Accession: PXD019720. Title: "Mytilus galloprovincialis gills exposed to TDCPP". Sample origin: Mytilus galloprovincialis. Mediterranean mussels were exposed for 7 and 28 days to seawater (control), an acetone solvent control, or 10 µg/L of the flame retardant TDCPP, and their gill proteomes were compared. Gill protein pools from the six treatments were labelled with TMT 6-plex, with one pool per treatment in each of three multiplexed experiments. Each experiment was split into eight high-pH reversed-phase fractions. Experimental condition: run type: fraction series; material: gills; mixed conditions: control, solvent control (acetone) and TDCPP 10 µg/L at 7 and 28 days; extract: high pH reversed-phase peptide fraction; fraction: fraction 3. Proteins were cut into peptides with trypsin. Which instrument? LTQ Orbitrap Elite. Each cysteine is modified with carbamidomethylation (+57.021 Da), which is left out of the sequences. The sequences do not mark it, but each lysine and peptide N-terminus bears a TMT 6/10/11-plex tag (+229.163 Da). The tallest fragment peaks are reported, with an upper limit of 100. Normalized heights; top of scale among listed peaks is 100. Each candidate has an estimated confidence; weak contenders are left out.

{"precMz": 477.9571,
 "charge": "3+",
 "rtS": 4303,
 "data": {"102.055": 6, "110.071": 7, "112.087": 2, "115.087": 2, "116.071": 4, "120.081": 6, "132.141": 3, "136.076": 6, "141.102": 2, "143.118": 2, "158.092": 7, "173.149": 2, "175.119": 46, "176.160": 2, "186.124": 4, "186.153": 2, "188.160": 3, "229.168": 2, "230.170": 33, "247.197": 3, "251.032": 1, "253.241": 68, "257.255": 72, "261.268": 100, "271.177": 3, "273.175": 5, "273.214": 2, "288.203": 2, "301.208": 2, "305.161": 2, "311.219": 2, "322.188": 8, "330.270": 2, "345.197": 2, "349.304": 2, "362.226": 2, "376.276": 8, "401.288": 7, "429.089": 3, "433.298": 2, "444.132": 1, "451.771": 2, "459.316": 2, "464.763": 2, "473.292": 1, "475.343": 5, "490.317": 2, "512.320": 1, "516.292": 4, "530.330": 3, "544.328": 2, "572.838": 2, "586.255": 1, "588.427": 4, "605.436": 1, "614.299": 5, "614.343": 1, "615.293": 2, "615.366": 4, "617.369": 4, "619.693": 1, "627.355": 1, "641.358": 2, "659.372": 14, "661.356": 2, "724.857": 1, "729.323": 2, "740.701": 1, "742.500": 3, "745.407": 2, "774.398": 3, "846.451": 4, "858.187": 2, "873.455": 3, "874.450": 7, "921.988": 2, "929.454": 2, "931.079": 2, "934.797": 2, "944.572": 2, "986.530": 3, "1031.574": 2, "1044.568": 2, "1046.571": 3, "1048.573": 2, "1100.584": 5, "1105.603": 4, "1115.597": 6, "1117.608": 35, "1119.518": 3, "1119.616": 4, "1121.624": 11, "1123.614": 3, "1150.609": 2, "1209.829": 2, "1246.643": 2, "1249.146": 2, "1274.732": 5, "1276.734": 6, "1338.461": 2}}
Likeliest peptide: AKDEELLR [secure]
Mods: only the fixed ones
Calculated monoisotopic mass: 1430.8499 Da
Error: -0.3 ppm
Share of listed intensity explained: 22%
Bonds covered: 7 of 7
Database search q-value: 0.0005
Protein match: Eukaryotic translation initiation factor 3 subunit A (MGAL_10B047468, A0A8B6EYI6)
Species: Mytilus galloprovincialis
Observed mass: 1430.849 Da
Peak assignments: imm. E 102.055; imm. R-NH3 112.087; y1-NH3 158.092; y1 175.119; tag ion 230.170; y2-NH3 271.177; a1 273.214; y2 288.203; b1 301.208; y3 401.288; b4++ 451.771; y4-H2O 512.320; b5++ 516.292; y4 530.330; b6++ 572.838; y5-H2O 641.358; y5 659.372; y6 774.398; b5 1031.574